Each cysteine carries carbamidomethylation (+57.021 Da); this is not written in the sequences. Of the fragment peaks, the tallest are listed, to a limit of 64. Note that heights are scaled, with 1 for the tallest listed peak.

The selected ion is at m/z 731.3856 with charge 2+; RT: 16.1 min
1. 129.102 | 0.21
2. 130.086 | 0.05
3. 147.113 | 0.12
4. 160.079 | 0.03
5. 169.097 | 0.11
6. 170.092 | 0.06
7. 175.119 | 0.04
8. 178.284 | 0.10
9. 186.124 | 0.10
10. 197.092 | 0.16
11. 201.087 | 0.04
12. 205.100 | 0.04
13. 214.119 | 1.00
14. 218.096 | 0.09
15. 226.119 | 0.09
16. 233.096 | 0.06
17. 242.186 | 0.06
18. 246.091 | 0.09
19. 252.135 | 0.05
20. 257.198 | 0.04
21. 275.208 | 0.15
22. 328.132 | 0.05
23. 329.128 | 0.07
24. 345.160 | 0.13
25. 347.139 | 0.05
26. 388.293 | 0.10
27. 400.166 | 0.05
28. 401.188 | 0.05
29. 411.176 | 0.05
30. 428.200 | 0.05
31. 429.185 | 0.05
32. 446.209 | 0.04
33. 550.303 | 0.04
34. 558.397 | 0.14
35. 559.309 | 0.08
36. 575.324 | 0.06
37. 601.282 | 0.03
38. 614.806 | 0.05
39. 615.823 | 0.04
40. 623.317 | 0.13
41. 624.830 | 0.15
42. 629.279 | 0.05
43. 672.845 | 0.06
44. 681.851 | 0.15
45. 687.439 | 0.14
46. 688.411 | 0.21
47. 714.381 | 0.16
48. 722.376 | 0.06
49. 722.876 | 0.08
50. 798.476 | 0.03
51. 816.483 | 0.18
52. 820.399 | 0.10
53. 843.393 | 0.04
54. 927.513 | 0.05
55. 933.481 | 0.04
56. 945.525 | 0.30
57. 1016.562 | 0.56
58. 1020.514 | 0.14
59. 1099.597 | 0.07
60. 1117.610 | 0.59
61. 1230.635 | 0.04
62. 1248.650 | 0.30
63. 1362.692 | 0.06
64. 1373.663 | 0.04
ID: VNMTAEEEGLLKK (firm, 99%)
Mods: none; Error: +1.5 ppm; Intensity explained: 78%; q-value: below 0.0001; From protein: L-lactate dehydrogenase C chain (Ldhc, P00342); Protein's organism: Mus musculus; Measured neutral mass: 1460.757 Da
Marked peaks: 147.113 is y1 +K | 275.208 is y2 +K | 388.293 is y3 +L | 558.397 is y5 +GL | 687.439 is y6 +E | 816.483 is y7 +E | 945.525 is y8 +E | 1016.562 is y9 +A | 1117.610 is y10 +T | 559.309 is y10^2 | 1248.650 is y11 +M | 624.830 is y11^2 | 1362.692 is y12 +N | 681.851 is y12^2 | 214.119 is b2 +VN | 345.160 is b3 +M | 446.209 is b4 +T | 129.102 is y1-H2O | 130.086 is y1-NH3 | 257.198 is y2-H2O | 798.476 is y7-H2O | 927.513 is y8-H2O | 1099.597 is y10-H2O | 550.303 is y10-H2O^2 | 1230.635 is y11-H2O | 615.823 is y11-H2O^2 | 672.845 is y12-H2O^2 | 197.092 is b2-NH3 | 328.132 is b3-NH3 | 428.200 is b4-H2O | 429.185 is b4-NH3 | 186.124 is a2 | 722.376 is precursor-H2O^2 | 722.876 is precursor-NH3^2 | 201.087 is internal-AE | 205.100 is internal-MT-CO | 218.096 is internal-NM-CO | 233.096 is internal-MT | 242.186 is internal-LK | 246.091 is internal-NM | 329.128 is internal-NMT-H2O | 347.139 is internal-NMT

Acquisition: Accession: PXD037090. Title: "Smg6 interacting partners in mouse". The biological source of the sample is Mus musculus. Experimental condition: material: chromatoid body from testis; genotype: Smg6 germ-cell conditional knockout (Ngn3-Cre); extract: DDX4 immunoprecipitation (chromatoid body isolation). Digested with trypsin. Instrument: LTQ Orbitrap Elite, HCD.